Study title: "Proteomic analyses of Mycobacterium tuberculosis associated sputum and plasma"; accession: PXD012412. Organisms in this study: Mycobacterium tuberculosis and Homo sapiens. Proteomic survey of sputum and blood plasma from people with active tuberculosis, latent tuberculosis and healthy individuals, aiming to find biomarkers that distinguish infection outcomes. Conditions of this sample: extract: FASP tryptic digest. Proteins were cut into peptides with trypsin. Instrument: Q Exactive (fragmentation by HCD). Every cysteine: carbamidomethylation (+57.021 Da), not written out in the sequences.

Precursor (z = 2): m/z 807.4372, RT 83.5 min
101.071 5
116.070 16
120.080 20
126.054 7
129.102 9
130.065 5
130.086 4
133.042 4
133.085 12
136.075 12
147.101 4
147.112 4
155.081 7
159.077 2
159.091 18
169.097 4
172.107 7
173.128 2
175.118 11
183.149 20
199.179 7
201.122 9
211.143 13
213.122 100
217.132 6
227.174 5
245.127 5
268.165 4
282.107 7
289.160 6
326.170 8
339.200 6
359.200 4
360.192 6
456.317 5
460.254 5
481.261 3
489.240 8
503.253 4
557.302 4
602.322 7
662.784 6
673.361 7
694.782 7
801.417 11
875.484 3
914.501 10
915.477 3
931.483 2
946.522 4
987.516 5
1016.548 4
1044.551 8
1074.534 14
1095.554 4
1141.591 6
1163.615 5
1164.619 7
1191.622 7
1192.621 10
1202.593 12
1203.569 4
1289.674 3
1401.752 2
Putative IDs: {"IPPPPPAPYGPGIFPP": 0.80, "something else": 0.20}
Precursor neutral mass: 1612.860 Da
Interpreted peaks:
- y1, 116.070
- imm. F, 120.080
- imm. Y, 136.075
- a2, 183.149
- b2, 211.143
- y2, 213.122
- internal PGI, 268.165
- y3, 360.192
- internal PPPPA, 460.254
- internal PPPPPA, 557.302
- b10, 987.516
- b12, 1141.591
- b14, 1401.752